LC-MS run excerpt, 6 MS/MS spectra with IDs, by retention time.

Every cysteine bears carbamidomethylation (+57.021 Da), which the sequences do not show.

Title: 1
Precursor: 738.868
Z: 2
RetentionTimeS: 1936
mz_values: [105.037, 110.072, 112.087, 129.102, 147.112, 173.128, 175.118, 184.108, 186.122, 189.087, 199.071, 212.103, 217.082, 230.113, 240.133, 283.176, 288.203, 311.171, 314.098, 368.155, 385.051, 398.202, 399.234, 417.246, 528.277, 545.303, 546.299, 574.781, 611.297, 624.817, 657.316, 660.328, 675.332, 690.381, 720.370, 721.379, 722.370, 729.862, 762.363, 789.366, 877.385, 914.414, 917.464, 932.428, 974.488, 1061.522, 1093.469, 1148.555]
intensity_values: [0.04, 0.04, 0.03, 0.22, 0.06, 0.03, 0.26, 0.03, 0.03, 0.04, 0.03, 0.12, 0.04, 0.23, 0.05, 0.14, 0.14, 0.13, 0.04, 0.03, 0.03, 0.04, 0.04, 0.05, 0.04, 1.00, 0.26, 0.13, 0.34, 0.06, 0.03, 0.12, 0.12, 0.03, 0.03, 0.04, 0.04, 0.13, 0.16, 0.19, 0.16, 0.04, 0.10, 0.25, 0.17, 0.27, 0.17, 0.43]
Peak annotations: 175.12 [y1 +R], 545.30 [y5], 660.33 [y6 +D], 789.37 [y7 +E], 917.46 [y8 +K], 974.49 [y9 +G], 1061.52 [y10 +S], 1148.56 [y11 +S], 574.78 [y11++], 230.11 [b3 +AGT], 932.43 [b10], 528.28 [y5-NH3], 212.10 [b3-H2O], 311.17 [b4-H2O], 398.20 [b5-H2O], 914.41 [b10-H2O], 729.86 [p-H2O++], 186.12 [int(GK)], 112.09 [Imm-R-NH3]
ID: AGTVSSGKEDPVSSR
Estimated confidence: confident
Calculated monoisotopic mass: 1475.7216 Da; Explained intensity: 60%; Cleavages seen: 9 of 14; From protein: G protein-regulated inducer of neurite outgrowth 1 (GPRIN1, H9FPJ5)

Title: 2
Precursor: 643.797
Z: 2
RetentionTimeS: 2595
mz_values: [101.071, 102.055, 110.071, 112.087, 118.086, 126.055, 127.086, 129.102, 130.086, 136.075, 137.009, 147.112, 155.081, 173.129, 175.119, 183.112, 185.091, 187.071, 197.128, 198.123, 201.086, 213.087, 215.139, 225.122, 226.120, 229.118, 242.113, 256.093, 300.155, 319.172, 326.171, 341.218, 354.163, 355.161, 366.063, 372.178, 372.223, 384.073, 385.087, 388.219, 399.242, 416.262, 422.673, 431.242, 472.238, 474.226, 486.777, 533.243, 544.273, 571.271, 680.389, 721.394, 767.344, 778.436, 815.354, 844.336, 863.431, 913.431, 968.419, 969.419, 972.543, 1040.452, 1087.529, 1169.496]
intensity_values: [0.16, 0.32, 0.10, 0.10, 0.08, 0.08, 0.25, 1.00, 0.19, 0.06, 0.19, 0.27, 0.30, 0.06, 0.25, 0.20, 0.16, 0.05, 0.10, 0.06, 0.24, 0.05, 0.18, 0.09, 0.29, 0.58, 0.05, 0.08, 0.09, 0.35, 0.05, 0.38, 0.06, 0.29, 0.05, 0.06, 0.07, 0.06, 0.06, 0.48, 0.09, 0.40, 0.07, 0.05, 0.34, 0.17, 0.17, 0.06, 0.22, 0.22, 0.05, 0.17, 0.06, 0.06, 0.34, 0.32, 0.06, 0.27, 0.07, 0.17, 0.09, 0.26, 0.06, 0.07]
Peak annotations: 118.09 [y1 +V], 472.24 [y5], 474.23 [b5], 571.27 [b6 +P], 815.35 [b8 +ED], 969.42 [b10 +PG], 1040.45 [b11 +A], 1169.50 [b12 +E], 229.12 [y2-H2O], 300.16 [y3-H2O], 226.12 [b2-NH3], 355.16 [int(PGAE)], 102.06 [Imm-E]
ID: NKGSSPEDPGAEV
Estimated confidence: fairly confident
Calculated monoisotopic mass: 1285.5786 Da; Explained intensity: 28%; Cleavages seen: 6 of 12

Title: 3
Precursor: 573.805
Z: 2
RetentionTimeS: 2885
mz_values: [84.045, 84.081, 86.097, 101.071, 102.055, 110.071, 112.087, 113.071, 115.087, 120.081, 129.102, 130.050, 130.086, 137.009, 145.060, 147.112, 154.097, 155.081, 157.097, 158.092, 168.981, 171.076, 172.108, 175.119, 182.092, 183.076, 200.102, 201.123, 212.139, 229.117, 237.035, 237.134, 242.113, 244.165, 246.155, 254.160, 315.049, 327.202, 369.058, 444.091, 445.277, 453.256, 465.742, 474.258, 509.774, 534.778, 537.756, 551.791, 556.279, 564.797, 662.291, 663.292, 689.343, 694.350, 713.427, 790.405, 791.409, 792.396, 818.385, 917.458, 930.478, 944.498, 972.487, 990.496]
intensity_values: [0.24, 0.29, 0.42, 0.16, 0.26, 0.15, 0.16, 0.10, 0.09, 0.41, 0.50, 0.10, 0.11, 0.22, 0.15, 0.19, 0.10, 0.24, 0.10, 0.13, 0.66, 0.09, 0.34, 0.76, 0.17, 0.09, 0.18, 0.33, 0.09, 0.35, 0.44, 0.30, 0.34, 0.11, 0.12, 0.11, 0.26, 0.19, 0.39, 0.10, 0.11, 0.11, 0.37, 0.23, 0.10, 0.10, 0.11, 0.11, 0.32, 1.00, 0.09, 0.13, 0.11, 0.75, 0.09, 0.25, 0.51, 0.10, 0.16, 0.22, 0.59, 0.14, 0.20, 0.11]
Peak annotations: 175.12 [y1 +R], 694.35 [y6], 474.26 [y8++ +PR], 509.77 [y9++ +A], 200.10 [b2 +QA], 453.26 [b4 +PR], 972.49 [b9], 158.09 [y1-NH3], 930.48 [y8-NH3], 465.74 [y8-NH3++], 182.09 [b2-H2O], 183.08 [b2-NH3], 101.07 [a1], 172.11 [a2], 944.50 [a9], 564.80 [p-H2O++], 84.05 [Imm-Q-NH3], 112.09 [Imm-R-NH3], 120.08 [Imm-F]
ID: QAPRPSFSTR
Estimated confidence: fairly confident
Calculated monoisotopic mass: 1145.5942 Da; Explained intensity: 39%; Cleavages seen: 4 of 9

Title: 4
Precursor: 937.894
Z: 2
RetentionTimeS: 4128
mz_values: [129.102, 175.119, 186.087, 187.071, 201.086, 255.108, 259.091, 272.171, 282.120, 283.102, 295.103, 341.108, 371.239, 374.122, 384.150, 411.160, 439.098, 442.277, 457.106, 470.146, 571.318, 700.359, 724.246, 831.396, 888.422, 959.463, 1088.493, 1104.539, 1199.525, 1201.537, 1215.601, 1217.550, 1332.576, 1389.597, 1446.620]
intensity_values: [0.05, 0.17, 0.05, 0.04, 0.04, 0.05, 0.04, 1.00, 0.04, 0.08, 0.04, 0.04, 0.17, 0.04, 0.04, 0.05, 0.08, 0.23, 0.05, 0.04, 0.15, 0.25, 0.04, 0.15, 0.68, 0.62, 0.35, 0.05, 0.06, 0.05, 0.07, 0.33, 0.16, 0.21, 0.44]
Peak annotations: 175.12 [y1 +R], 272.17 [y2 +P], 371.24 [y3 +V], 442.28 [y4 +A], 571.32 [y5 +E], 700.36 [y6 +E], 831.40 [y7 +M], 888.42 [y8 +G], 959.46 [y9 +A], 1088.49 [y10 +E], 1217.55 [y11 +E], 1332.58 [y12 +D], 1389.60 [y13 +G], 1446.62 [y14 +G], 186.09 [b2 +AN], 1199.53 [y11-H2O], 282.12 [b4-H2O], 283.10 [b4-NH3], 411.16 [b5-H2O], 187.07 [int(GE)], 201.09 [int(EA)], 259.09 [int(EE)], 374.12 [int(DEE)]
ID: ANGGEGGDEEAGMEEAVPR
Estimated confidence: confident
Calculated monoisotopic mass: 1873.7748 Da; Explained intensity: 90%; Cleavages seen: 15 of 18; From protein: CDC42 effector protein 4 (CDC42EP4, F7F354)

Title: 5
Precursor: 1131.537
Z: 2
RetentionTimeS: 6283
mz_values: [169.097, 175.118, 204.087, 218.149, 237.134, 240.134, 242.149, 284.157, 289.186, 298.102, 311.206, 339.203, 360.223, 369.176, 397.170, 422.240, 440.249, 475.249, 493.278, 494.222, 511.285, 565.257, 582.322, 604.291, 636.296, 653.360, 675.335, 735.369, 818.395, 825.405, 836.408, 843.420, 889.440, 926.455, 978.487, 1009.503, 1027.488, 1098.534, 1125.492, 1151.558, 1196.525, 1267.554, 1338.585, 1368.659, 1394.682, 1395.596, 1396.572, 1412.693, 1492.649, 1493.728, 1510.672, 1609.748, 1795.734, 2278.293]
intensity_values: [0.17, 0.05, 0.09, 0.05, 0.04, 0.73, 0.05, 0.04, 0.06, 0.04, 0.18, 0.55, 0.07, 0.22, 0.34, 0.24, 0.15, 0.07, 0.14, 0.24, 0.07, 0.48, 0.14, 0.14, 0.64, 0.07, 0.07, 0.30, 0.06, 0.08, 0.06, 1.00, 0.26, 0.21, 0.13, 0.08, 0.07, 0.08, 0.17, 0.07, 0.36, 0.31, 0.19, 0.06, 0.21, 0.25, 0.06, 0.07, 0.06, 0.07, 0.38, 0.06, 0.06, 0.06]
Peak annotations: 218.15 [y2 +AK], 289.19 [y3 +A], 360.22 [y4 +A], 475.25 [y5 +D], 604.29 [y6 +E], 675.34 [y7 +A], 843.42 [y9 +PA], 1196.53 [y12 +ATT(+79.97)], 1267.55 [y13 +A], 1338.59 [y14 +A], 1510.67 [y16 +TA], 1609.75 [y17 +V], 825.41 [y9-H2O], 926.46 [y10-H3PO4], 1098.53 [y12-H3PO4], 1412.69 [y16-H3PO4], 1492.65 [y16-H2O], 298.10 [b3-NH3], 397.17 [b4-NH3], 494.22 [b5-NH3], 565.26 [b6-NH3], 636.30 [b7-NH3], 735.37 [b8-NH3], 836.41 [b9-NH3], 978.49 [b11-NH3], 169.10 [int(PA)], 240.13 [int(PAA)], 242.15 [int(AAV)], 339.20 [int(VPAA)], 369.18 [int(PAAE)], 440.25 [int(PAAVT)], 511.29 [int(PAAVTA)]
ID: QADVPAAVTAAAATT(+79.97)PAAEDAAAK
Estimated confidence: confident
Calculated monoisotopic mass: 2261.0577 Da; Explained intensity: 75%; Cleavages seen: 12 of 23

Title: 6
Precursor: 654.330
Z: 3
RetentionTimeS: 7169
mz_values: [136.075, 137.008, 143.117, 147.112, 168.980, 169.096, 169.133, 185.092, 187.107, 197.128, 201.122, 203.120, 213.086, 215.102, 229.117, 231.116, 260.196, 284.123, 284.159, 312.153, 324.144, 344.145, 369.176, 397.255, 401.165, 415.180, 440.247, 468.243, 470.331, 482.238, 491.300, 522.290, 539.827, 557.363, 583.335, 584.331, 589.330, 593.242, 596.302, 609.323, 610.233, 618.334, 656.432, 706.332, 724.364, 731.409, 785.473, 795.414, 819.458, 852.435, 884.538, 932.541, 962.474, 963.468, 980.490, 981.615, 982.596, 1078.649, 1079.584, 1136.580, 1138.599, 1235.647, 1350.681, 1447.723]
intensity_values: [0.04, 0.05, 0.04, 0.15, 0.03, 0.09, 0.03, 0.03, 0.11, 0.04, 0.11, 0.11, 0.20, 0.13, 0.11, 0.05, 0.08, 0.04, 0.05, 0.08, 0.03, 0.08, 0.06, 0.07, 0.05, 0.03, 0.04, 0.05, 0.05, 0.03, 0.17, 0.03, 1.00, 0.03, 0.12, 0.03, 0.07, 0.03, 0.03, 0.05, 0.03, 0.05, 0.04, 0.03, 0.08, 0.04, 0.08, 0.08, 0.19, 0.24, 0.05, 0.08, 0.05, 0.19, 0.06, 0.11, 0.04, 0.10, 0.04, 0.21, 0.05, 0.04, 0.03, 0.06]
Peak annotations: 147.11 [y1 +K], 260.20 [y2 +L], 397.26 [y3 +H], 583.34 [y4 +W], 795.41 [y6 +PD], 852.44 [y7 +G], 980.49 [y8 +Q], 1136.58 [y10 +GV], 1235.65 [y11 +V], 618.33 [y11++], 1350.68 [y12 +D], 1447.72 [y13 +P], 724.36 [y13++], 215.10 [b2 +VD], 962.47 [y8-H2O], 482.24 [y8-NH3++], 609.32 [y11-H2O++], 963.47 [b10-H2O], 187.11 [a2], 284.12 [int(DAP)], 312.15 [int(PDV)], 344.15 [int(DID)], 369.18 [int(PDVG)], 415.18 [int(DIDA)], 468.24 [int(PDVGV)], 596.30 [int(PDVGVQ)]
ID: VDIDAPDVGVQGPDWHLK
Estimated confidence: confident
Calculated monoisotopic mass: 1959.9690 Da; Explained intensity: 39%; Cleavages seen: 12 of 17
Another precursor seems to contribute: MVPPVEVSPLIK, charge 2, m/z 654.88; its peaks: 231.12 [b2], 470.33 [y4], 557.36 [y5], 656.43 [y6], 785.47 [y7], 884.54 [y8], 1078.65 [y10]

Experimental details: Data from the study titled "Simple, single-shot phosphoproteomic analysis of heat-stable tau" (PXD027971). Organisms in this study: Macaca mulatta and Rattus norvegicus. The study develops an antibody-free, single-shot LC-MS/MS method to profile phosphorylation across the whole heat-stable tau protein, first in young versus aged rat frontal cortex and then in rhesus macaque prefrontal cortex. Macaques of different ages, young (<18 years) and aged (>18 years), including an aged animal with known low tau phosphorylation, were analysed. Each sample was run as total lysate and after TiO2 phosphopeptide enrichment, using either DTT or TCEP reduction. Conditions of this sample: material: dorsolateral prefrontal cortex; time: 15.5 years of age; age group: young; extract: heat-stable fraction, total lysate (unenriched). enzyme=trypsin. MS instrument: Q Exactive.